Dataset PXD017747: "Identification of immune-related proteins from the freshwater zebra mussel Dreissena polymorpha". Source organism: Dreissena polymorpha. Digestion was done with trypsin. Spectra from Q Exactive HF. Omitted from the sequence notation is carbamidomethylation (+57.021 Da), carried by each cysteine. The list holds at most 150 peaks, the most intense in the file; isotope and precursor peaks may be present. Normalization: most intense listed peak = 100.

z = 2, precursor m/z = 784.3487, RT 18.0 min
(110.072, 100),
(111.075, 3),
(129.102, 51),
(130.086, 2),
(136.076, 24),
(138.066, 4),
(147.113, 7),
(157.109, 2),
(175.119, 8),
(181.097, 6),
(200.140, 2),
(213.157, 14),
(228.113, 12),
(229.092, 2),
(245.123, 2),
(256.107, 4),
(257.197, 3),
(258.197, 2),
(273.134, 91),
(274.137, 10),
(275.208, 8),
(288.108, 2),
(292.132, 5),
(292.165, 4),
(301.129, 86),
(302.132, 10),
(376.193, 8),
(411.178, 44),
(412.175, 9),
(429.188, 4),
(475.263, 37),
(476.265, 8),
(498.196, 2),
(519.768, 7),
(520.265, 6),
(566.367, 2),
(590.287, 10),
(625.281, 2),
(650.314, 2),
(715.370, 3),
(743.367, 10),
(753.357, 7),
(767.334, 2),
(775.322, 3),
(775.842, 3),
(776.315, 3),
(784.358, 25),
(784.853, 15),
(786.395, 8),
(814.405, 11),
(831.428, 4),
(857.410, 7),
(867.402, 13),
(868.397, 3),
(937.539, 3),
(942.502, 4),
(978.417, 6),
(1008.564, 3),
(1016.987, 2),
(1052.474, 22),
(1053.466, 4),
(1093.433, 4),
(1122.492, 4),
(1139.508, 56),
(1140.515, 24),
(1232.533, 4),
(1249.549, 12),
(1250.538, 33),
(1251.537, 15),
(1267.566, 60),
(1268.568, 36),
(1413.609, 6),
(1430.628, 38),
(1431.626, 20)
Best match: HYQSGQNYDVNSR, probability 99%
PTMs: none
Monoisotopic mass: 1566.6811 Da
Error: +1.1 ppm
Intensity explained: 74%
Backbone bonds with an ion: 10 of 12
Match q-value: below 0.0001
Protein: RNA helicase (DPMN_135998, A0A9D4JDD9)
Peak annotations:
m/z 110.072: H immonium
m/z 111.075: H immonium isotope
m/z 136.076: Y immonium
m/z 157.109: y1-H2O
m/z 175.119: y1
m/z 245.123: y2-NH3
m/z 273.134: a2
m/z 274.137: a2 isotope
m/z 292.132: int YQ
m/z 301.129: b2
m/z 302.132: b2 isotope
m/z 376.193: y3
m/z 411.178: b3-H2O
m/z 429.188: b3
m/z 475.263: y4
m/z 476.265: y4 isotope
m/z 590.287: y5
m/z 625.281: y11-H2O++
m/z 753.357: y6
m/z 867.402: y7
m/z 1052.474: y9
m/z 1093.433: b9
m/z 1139.508: y10
m/z 1140.515: y10 isotope
m/z 1249.549: y11-H2O
m/z 1250.538: y11-NH3
m/z 1251.537: y11-NH3 isotope
m/z 1267.566: y11
m/z 1268.568: y11 isotope
m/z 1413.609: y12-NH3
m/z 1430.628: y12
m/z 1431.626: y12 isotope